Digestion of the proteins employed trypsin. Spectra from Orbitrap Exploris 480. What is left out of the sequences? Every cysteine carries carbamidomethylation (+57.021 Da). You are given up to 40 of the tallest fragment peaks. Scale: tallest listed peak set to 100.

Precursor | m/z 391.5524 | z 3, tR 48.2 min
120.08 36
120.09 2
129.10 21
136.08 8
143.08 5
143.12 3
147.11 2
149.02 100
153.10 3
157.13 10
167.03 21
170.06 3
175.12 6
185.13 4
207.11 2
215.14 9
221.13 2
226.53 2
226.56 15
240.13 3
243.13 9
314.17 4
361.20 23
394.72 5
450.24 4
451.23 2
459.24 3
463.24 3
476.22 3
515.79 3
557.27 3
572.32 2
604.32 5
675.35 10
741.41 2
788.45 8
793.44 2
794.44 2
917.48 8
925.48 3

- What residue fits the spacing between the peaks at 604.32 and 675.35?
  The observed gap, 71.03, agrees with the residue mass of alanine (A), 71.04.

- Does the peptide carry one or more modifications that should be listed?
  None to report.

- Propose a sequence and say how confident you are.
  AAIELAKDWR
Confidence: 99%
Not ruled out: none

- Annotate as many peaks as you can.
  143.08 b2, 175.12 y1, 314.17 internal AIE, 361.20 y2, 394.72 y6 2+, 450.24 y7-H2O 2+, 459.24 y7 2+, 476.22 y3, 515.79 y8 2+, 604.32 y4, 675.35 y5, 788.45 y6, 794.44 b8-H2O, 917.48 y7

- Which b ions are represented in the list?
  b2.

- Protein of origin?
  ATP-dependent protease subunit HslV (hslV, H9UC29), residues 88 to 97.

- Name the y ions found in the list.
  y1, y2, y3, y4, y5, y6, y7 and y8.

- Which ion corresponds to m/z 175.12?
  The ion at m/z 175.12 is y1, corresponding to the last residue (R), charge 1+.